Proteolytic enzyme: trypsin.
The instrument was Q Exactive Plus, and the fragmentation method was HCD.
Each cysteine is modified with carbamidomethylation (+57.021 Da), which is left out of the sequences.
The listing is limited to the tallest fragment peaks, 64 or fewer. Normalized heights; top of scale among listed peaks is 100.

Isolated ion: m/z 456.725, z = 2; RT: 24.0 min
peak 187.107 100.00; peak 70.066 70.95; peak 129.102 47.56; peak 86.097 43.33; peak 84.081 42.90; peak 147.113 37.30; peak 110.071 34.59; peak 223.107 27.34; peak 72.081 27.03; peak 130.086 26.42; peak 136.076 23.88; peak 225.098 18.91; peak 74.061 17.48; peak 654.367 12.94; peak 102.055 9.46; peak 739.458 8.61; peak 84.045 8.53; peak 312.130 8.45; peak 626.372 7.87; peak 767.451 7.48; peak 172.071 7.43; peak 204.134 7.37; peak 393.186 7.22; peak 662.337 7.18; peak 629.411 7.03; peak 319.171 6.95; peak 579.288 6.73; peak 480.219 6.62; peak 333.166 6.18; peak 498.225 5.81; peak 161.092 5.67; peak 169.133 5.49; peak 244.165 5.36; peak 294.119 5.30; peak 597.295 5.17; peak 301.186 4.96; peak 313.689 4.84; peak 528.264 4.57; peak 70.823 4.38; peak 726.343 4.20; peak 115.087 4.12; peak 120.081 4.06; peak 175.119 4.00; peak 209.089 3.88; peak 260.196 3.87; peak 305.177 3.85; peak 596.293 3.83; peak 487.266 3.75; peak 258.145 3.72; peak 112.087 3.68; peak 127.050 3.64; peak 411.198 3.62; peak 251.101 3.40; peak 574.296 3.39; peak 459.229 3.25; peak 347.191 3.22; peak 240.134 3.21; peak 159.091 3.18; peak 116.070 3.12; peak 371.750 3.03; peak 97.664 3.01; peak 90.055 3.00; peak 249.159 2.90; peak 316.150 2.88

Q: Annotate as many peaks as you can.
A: y1+ +A 90.055; y2+ +P 187.107; y3+ +E 316.150; b2+ +SH 225.098; b3+ +S 312.130; b4+ +V 411.198; b6+ +SV 597.295; b7+ +E 726.343; b3-H2O+ 294.119; b4-H2O+ 393.186; b5-H2O+ 480.219; b6-H2O+ 579.288; imm. P 70.066; imm. V 72.081; imm. E-H2O 84.045; imm. E 102.055; imm. H 110.071

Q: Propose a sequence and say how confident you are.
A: SHSVSVEPA (99%)
Apparently also in the isolation window: TSGGRHPVSPWGK [z=3] - y1+ 147.113; y2+ 204.134; b5+ 459.229; y4+ 487.266; y5+ 574.296; b6+ 596.293